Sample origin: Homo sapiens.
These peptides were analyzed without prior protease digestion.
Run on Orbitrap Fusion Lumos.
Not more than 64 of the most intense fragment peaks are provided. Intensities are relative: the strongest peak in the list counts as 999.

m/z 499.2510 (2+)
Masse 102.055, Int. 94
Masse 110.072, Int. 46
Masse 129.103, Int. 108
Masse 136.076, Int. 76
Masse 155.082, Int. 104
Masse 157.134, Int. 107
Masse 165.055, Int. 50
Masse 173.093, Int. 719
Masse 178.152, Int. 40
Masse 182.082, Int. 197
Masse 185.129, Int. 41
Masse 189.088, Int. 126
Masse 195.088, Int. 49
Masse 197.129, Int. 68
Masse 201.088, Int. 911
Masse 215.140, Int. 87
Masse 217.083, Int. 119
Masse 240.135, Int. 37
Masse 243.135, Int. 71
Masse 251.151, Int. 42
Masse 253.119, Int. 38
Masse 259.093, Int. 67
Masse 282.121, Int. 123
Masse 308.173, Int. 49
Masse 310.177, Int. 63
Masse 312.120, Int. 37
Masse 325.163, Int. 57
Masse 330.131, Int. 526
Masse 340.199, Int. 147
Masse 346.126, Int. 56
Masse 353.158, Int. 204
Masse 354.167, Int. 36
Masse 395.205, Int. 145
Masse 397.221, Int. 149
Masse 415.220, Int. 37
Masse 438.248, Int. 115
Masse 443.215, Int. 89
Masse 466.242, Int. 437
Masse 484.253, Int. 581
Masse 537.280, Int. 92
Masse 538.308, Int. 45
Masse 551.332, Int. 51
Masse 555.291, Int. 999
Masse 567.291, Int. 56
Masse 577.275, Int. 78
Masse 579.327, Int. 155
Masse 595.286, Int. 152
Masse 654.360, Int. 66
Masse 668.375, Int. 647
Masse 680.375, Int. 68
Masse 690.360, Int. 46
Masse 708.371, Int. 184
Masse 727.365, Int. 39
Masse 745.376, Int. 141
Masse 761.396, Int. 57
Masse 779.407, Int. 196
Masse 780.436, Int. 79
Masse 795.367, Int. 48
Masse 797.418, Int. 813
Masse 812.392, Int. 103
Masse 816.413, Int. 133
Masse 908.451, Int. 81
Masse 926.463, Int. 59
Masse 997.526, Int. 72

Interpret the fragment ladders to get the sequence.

The precursor ion at m/z 499.2510 carries charge 2+, so its neutral mass is 996.487 Da.

The y ladder begins at 19.018 (water plus a proton) and is read from the C-terminus:
y? 340.199: +321.181 = an unread stretch
y? 397.221: +57.022 = G
y? 484.253: +87.032 = S
y? 555.291: +71.038 = A
y? 668.375: +113.084 = L/I
y? 797.418: +129.043 = E
y? 926.463: +129.045 = E
Delta mass, final y ion to intact peptide (MH+): 71.03 = A

b series | from N-terminus | start H+ (1.007):
b2 201.088: +200.081 = possibly A + E, or C + P
b3 330.131: +129.043 = E
b4 443.215: +113.084 = L/I
b? 795.367: +352.152 = an unread stretch
b? 908.451: +113.084 = L/I
Last b ion to whole peptide (MH+, less water): 71.03 = A

b 795.367 plus y 340.199 differs from the neutral mass plus two protons by 137.06 = H

Assigned peptide AEELASGHLA, theoretical mass 996.488 Da. The masses do not tell L from I, so that choice is not read from the ladders.

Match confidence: 99%
Annotated peaks:
555.291  y6
201.088  b2
797.418  y8
173.093  a2
668.375  y7
484.253  y5
330.131  b3
466.242  y5-H2O
353.158  internal ASGH
779.407  y8-H2O
397.221  y4
340.199  y3
395.205  internal SGHL
282.121  internal SGH
102.055  Imm-E
537.280  y6-H2O
443.215  b4
215.140  internal EL-CO
908.451  b9
243.135  internal EL
259.093  internal EE
926.463  y9
195.088  internal GH
308.173  internal GHL
795.367  b8
110.072  Imm-H
251.151  internal HL
185.129  y2-H2O
312.120  b3-H2O
415.220  a4